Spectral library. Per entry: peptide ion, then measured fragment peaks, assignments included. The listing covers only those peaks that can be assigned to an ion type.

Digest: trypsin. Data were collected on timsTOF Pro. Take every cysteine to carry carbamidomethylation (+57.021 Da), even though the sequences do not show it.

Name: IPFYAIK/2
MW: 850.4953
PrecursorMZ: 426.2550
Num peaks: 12
260.195 163 y2
331.235 192 y3
358.207 50 b3
369.716 280 y6(2+)
408.187 440 int(PFY)
479.225 793 int(PFYA)
493.278 69 a4
494.298 362 y4
521.270 60 b4
592.308 245 b5
641.360 999 y5
738.409 712 y6
Estimated probability: 99%